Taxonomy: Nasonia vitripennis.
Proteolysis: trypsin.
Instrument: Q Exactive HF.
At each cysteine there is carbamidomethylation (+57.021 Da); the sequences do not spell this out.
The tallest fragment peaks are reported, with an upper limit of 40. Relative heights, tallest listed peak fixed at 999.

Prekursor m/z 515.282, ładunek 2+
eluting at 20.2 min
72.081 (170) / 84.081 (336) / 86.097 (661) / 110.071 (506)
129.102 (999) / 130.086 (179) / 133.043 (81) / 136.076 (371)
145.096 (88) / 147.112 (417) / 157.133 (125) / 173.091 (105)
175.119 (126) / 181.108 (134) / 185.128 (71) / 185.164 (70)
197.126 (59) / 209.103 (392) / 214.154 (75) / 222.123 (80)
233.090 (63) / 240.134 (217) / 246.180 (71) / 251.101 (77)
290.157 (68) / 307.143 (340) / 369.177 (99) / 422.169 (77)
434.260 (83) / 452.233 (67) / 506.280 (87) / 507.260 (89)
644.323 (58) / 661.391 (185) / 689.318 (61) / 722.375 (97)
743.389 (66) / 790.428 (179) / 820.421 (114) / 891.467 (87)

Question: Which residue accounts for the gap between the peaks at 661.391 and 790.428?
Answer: Between the peaks lies a gap of 129.037, matching glutamate (E), for which the residue mass is 129.043.

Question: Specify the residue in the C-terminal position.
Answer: Lysine (K).

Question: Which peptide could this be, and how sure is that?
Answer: {"(-17.03)-QKEGGISTVK": "99%"}

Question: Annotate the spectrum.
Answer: 72.081 imm V, 84.081 imm K-NH3, 86.097 imm L/I, 129.102 y1-H2O+, 130.086 y1-NH3+, 147.112 y1+, 222.123 b2-H2O+, 240.134 b2+, 246.180 y2+, 369.177 b3+, 434.260 y4+, 506.280 parent-H2O++, 661.391 y7+, 790.428 y8+

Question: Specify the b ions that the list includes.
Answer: b2 and b3.